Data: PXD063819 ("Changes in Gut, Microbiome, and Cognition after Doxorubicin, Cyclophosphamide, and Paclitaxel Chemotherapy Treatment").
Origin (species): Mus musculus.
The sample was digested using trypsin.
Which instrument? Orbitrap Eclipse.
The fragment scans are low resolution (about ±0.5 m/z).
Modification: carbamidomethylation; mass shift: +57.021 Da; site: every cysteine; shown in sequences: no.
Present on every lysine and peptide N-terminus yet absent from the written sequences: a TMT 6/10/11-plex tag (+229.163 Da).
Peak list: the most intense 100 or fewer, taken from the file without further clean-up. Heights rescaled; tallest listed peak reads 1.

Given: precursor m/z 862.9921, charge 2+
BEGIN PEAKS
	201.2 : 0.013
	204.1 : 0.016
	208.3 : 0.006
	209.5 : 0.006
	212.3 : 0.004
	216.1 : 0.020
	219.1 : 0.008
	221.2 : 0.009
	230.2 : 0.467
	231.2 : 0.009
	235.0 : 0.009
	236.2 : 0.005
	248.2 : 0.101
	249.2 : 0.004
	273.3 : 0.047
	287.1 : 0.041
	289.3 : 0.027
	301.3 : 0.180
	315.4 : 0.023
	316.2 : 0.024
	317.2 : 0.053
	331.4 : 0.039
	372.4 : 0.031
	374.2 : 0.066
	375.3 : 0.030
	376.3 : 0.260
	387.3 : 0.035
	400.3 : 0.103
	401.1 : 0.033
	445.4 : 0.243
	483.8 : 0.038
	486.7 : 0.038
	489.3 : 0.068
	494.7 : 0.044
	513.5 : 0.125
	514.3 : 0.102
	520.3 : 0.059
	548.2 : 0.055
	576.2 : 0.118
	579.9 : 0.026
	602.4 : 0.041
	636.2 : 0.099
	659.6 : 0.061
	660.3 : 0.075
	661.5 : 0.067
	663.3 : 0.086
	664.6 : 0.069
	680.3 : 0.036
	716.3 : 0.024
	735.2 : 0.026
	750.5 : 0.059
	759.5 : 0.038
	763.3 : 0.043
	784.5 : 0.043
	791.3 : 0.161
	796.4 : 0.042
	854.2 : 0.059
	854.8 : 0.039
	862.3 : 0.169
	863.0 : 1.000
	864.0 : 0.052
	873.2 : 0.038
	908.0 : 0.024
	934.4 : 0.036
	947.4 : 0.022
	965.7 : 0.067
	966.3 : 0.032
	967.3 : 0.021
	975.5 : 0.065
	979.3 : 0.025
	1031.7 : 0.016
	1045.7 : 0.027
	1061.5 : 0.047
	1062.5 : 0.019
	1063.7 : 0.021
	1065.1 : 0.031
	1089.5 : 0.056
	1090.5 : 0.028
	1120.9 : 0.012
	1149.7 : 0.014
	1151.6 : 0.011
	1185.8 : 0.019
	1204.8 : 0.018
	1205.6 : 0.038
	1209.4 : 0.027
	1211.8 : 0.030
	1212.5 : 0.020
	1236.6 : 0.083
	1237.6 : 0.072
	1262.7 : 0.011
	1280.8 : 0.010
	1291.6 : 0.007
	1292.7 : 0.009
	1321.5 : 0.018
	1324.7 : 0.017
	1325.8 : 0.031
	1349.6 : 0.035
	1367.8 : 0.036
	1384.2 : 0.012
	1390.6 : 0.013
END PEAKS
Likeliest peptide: SGAMSQALNFIK
Reliability: almost certain, 99%
Chemical formula: C71[13C]8H131N17[15N]2O21S
Monoisotopic mass: 1723.9697 Da
Precursor mass error: -0.0 ppm
Matched intensity: 29%
Bonds covered: 10 of 11
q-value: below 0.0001
Protein: Villin-1 (Vil1, Q62468)
Protein's organism: Mus musculus
Neutral mass: 1723.970 Da
Interpreted peaks: 289.3: a1+; 317.2: b1+; 374.2: b2+; 376.3: y1+; 445.4: b3+; 489.3: y2+; 548.2: a4+; 576.2: b4+; 663.3: b5+; 750.5: y4+; 763.3: a6+; 791.3: b6+; 854.2: precursor-H2O++; 975.5: b8+; 1061.5: a9+; 1089.5: b9+; 1090.5: b9+ iso1; 1149.7: y8+; 1236.6: b10+; 1237.6: b10+ iso1; 1262.7: y9-H2O+; 1280.8: y9+; 1349.6: b11+